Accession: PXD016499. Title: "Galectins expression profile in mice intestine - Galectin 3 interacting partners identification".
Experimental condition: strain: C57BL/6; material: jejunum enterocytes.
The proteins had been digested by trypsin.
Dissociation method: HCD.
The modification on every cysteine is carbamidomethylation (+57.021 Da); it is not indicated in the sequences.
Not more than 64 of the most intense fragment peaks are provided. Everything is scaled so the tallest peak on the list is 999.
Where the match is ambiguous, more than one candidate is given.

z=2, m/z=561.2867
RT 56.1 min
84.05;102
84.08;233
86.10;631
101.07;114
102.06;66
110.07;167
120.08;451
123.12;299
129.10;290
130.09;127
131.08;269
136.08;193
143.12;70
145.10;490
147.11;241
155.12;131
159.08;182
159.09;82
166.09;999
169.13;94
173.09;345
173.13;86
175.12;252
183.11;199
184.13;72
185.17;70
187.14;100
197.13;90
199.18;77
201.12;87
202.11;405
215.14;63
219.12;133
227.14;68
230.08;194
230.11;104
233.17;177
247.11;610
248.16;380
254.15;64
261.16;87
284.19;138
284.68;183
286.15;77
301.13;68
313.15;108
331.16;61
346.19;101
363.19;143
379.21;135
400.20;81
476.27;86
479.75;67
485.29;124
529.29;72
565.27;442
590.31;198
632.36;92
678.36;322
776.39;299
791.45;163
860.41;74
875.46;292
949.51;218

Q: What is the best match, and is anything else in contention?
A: {"VM[+15.9949]VWNLDTK": 0.99}

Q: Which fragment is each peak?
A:
84.08 imm. K-NH3
86.10 imm. L/I
129.10 y1-H2O
130.09 y1-NH3
147.11 y1
159.09 imm. W
183.11 b2-CH4SO
219.12 a2
247.11 b2
248.16 y2
363.19 y3
400.20 internal VWN
476.27 y4
529.29 precursor-CH4SO 2+
590.31 y5
776.39 y6
875.46 y7

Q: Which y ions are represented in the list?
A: y1, y2, y3, y4, y5, y6 and y7.